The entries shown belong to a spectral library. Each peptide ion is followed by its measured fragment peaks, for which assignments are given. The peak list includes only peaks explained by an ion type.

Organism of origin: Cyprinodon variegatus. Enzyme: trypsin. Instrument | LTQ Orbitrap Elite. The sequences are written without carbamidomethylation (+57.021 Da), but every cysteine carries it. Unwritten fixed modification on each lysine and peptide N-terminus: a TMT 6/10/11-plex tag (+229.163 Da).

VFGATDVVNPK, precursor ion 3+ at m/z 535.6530
199.071 : 157 <internal TD-H2O>
212.103 : 171 <internal NP>
214.119 : 211 <internal VN>
217.082 : 431 <internal TD>
230.170 : 3144 <whole tag>
301.244 : 1104 <a1>
329.238 : 2063 <b1>
376.276 : 3139 <y1>
448.313 : 193 <a2>
473.328 : 7509 <y2>
476.307 : 1117 <b2>
505.333 : 106 <a3>
533.328 : 2895 <b3>
569.362 : 196 <y3-H2O>
570.344 : 334 <y3-NH3>
576.370 : 713 <a4>
587.371 : 1399 <y3>
604.365 : 2232 <b4>
677.418 : 162 <a5>
686.440 : 321 <y4>
687.401 : 1166 <b5-H2O>
705.413 : 929 <b5>
802.430 : 599 <b6-H2O>
820.440 : 9999 <b6>
891.514 : 399 <a7>
919.508 : 715 <b7>
Match confidence: 99%

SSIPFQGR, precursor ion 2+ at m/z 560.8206
101.071 : 1105 <imm Q>
112.087 : 988 <imm R-NH3>
120.081 : 801 <imm F>
158.093 : 2038 <y1-NH3>
175.119 : 3378 <y1>
215.114 : 625 <y2-NH3>
230.170 : 5546 <whole tag>
232.140 : 1073 <y2>
289.207 : 736 <a1>
317.202 : 1473 <b1>
343.172 : 1189 <y3-NH3>
360.198 : 458 <y3>
373.187 : 2655 <internal PFQ>
376.240 : 1459 <a2>
386.224 : 662 <b2-H2O>
404.235 : 6759 <b2>
430.208 : 536 <internal PFQG>
489.323 : 4037 <a3>
490.242 : 648 <y4-NH3>
499.308 : 845 <b3-H2O>
517.318 : 9999 <b3>
587.294 : 3445 <y5-NH3>
604.320 : 5619 <y5>
614.370 : 796 <b4>
717.403 : 967 <y6>
733.444 : 1387 <a5>
761.439 : 1788 <b5>
804.436 : 1234 <y7>
1120.630 : 7421 <precursor>
Match confidence: 99%

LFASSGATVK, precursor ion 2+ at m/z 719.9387
120.081 : 519 <imm F>
230.170 : 9999 <whole tag>
315.260 : 2071 <a1>
343.254 : 3833 <b1>
376.276 : 3080 <y1>
462.329 : 525 <a2>
475.343 : 916 <y2>
490.322 : 2197 <b2>
533.366 : 552 <a3>
561.358 : 1406 <b3>
576.392 : 1061 <y3>
620.398 : 309 <a4>
647.428 : 564 <y4>
648.393 : 787 <b4>
704.448 : 1123 <y5>
735.423 : 359 <b5>
791.482 : 467 <y6>
792.449 : 431 <b6>
863.482 : 867 <b7>
878.511 : 1041 <y7>
949.552 : 1047 <y8>
964.528 : 734 <b8>
1096.615 : 598 <y9>
1438.862 : 3310 <precursor>
Match confidence: 99%